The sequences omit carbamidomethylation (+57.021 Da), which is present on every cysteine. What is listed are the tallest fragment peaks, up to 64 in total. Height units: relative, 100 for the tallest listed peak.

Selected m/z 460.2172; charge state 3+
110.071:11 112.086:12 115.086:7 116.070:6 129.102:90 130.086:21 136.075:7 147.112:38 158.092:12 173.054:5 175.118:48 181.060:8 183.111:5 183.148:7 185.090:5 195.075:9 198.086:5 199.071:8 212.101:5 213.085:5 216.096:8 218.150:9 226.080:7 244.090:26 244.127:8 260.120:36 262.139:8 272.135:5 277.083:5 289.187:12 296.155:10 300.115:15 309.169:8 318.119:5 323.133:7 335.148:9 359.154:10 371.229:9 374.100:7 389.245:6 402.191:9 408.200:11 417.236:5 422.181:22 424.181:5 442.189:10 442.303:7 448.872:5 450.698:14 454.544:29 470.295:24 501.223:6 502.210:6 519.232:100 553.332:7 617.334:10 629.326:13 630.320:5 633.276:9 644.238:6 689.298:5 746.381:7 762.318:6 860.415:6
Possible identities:
#1 KIEVM[Oxidation]ENPSCR (very high, 99%)
Modifications: oxidation on M5
Chemical formula: C55H95N17O20S2
Calculated monoisotopic mass: 1377.6381 Da
Share of listed intensity explained: 50%
Source protein: AT-rich interactive domain-containing protein 2 (ARID2, Q68CP9)
Position in protein: 1262-1272
Measured neutral mass: 1377.630 Da
Ion assignments: 112.086 [Imm-R-NH3], 158.092 [y1-NH3], 175.118 [y1], 185.090 [int(PS)], 212.101 [int(NP)], 216.096 [int(EN-CO)], 226.080 [int(EN-H2O)], 244.090 [int(EN)], 260.120 [y4++], 277.083 [int(M[Oxidation]E)], 309.169 [b5++], 318.119 [y2-NH3], 335.148 [y2], 371.229 [b3], 422.181 [y3], 442.303 [a4], 454.544 [precursor-NH3+++], 470.295 [b4], 501.223 [y4-H2O], 502.210 [y4-NH3], 519.232 [y4], 553.332 [b5-CH4SO], 617.334 [b5], 633.276 [y5], 762.318 [y6], 860.415 [b7]

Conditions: Species: Homo sapiens. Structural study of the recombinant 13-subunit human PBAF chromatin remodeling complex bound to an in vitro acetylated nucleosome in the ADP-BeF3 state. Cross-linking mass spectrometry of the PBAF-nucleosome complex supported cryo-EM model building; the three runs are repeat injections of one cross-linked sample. The sample: strain: Expi293F; material: purified recombinant PBAF complex bound to acetylated nucleosome; treatment: DSS cross-linking with ADP-BeF3. Peptides were generated by digestion with trypsin. How were the spectra acquired? On Q Exactive, using HCD.